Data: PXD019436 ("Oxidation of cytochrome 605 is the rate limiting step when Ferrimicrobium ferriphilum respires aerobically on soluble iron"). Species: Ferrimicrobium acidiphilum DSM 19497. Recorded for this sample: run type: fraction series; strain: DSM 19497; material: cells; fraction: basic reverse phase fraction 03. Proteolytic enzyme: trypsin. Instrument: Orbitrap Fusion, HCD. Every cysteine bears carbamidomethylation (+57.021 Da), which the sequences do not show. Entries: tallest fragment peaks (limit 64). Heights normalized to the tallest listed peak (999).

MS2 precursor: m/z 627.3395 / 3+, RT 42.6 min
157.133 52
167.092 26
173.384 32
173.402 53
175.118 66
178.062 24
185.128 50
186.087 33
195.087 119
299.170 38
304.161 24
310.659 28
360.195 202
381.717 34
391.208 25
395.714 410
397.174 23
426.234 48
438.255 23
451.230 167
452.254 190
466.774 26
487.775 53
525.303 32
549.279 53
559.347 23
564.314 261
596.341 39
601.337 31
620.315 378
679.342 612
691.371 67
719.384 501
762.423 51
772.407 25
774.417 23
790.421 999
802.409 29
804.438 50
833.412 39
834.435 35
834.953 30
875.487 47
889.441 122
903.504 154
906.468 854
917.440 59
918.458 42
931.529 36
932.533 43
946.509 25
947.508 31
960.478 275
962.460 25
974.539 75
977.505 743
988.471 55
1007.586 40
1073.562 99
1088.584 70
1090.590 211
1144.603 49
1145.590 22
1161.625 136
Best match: GHPVSAAVALANLDIFER, probability 99%
PTMs: none
Chemical formula: C84H134N24O25
Precursor error: +0.8 ppm
Source protein: L-lysine--8-amino-7-oxononanoate transaminase (bioK1, A0A0D8FYE0)
Location: 320-337
Protein's organism: Ferrimicrobium acidiphilum
Neutral mass: 1878.997 Da
Specificity: one end was not made by the enzyme
Residues whose order the peaks leave open: G1-H2, P3-V4, S5-A6
Marked peaks: internal AL-CO = 157.133, a2+ = 167.092, y1+ = 175.118, internal AL = 185.128, internal AN = 186.087, b2+ = 195.087, internal LAN = 299.170, y2+ = 304.161, b7++ = 310.659, b8++ = 360.195, b4+ = 391.208, b9++ = 395.714, internal PVSAA = 426.234, y3+ = 451.230, b10++ = 452.254, b11++ = 487.775, internal PVSAAV = 525.303, b6+ = 549.279, y4+ = 564.314, b13++ = 601.337, b7+ = 620.315, y5+ = 679.342, b8+ = 719.384, a9+ = 762.423, b9-H2O+ = 772.407, y6-H2O+ = 774.417, b9+ = 790.421, y16-NH3++ = 834.953, y7-NH3+ = 889.441, b10+ = 903.504, y7+ = 906.468, y8-NH3+ = 960.478, b11+ = 974.539, y8+ = 977.505, y9-NH3+ = 1073.562, b12+ = 1088.584, y9+ = 1090.590, y10-NH3+ = 1144.603, y10+ = 1161.625